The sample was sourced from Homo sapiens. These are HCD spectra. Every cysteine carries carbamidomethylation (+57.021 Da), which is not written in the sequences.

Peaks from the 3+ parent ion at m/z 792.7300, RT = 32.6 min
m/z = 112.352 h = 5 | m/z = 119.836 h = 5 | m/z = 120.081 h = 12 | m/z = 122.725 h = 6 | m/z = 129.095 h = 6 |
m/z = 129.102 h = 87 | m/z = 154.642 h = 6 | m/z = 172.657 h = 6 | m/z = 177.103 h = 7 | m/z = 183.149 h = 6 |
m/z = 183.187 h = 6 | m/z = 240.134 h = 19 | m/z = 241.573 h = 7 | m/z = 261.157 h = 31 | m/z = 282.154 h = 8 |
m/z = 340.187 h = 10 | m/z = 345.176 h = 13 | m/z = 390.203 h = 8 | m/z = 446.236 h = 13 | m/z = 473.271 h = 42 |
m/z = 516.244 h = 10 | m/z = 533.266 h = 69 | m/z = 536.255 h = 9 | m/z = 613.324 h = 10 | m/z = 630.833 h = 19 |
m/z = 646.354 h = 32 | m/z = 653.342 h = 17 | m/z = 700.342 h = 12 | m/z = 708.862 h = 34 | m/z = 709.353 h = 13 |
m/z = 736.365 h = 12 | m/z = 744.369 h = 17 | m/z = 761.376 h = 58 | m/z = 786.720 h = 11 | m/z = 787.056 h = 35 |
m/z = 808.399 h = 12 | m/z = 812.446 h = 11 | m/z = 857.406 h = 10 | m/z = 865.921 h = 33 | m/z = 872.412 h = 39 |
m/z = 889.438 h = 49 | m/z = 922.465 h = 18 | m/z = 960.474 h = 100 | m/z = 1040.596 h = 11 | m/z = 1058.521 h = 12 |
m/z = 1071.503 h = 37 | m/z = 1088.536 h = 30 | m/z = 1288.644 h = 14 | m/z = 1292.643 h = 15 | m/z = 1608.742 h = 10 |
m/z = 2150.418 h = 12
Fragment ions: imm F = 120.081, y2 = 261.157, int. PLE = 340.187, b3 = 345.176, y4 = 446.236, b4 = 473.271, y5-NH3 = 516.244, y5 = 533.266, y10-NH3^2+ = 536.255, y6 = 646.354, b13-NH3^2+ = 700.342, b13^2+ = 708.862, b14^2+ = 744.369, y7 = 761.376, prec-H2O^3+ = 786.720, prec-NH3^3+ = 787.056, b15^2+ = 808.399, b7 = 812.446, b16-NH3^2+ = 857.406, b16^2+ = 865.921, y8-NH3 = 872.412, y8 = 889.438, b17^2+ = 922.465, y9 = 960.474, b20^2+ = 1058.521, y10-NH3 = 1071.503, y10 = 1088.536, b12 = 1288.644, y12 = 1292.643
Top hit: KSEKPLENGTGFQAQDISGQKN (prob. 0.99)
Molecular formula: C100H162N30O37; Theoretical neutral mass: 2375.1717 Da; Precursor mass error: -1.5 ppm; Explained intensity: 73%; Bond coverage: 12 of 21; Protein's organism: Homo sapiens; Neutral mass: 2375.168 Da; Order not shown by the fragments: K1-E3, P5-E7, N8-T10, G11-F12, G19-Q20, K21-N22